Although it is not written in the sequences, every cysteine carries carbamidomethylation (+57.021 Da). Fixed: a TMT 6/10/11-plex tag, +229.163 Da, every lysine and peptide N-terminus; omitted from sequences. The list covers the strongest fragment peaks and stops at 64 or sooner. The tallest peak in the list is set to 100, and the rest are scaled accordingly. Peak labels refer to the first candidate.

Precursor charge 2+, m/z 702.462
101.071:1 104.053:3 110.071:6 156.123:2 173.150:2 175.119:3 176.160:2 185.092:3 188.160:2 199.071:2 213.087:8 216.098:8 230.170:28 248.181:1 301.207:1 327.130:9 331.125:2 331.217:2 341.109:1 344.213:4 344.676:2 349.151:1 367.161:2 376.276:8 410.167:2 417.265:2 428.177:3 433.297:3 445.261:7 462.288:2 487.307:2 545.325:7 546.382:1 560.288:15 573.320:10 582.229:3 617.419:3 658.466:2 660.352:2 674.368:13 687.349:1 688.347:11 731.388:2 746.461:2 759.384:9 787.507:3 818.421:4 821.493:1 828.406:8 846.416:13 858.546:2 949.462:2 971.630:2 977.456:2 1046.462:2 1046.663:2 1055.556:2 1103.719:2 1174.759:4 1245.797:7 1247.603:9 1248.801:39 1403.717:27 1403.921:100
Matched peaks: tag ion = 230.170, b1 = 301.207, y1 = 376.276, y2 = 433.297, y3 = 546.382, y4 = 617.419, b2 = 658.466, y5 = 746.461, b3 = 787.507, b4 = 858.546, b5 = 971.630, y6 = 1103.719, parent = 1403.921
Assignment: AKEALGK [90%]
Modified residues: only the fixed ones | Elemental formula: C55[13C]12H117N12[15N]3O16 | Share of listed intensity explained: 36% | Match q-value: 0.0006 | From protein: Lupus La protein (SSB, P05455) | Position in protein: 279-285 | Taxon: Homo sapiens | Measured neutral mass: 1402.909 Da | Order taken from the database: none

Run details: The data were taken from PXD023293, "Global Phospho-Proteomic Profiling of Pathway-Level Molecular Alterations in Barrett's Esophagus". Biological source: Homo sapiens. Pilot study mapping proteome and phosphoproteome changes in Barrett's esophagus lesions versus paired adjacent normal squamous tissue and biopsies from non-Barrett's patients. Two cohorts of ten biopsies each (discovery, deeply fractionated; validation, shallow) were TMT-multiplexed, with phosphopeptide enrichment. Sample conditions: material: esophageal biopsy; multiplexed: Barrett's esophagus, paired adjacent normal and non-Barrett's control biopsies. The peptides come from proteins digested with trypsin. The spectra were recorded on Q Exactive HF-X. Note that fragments of known charge are reported as if singly charged.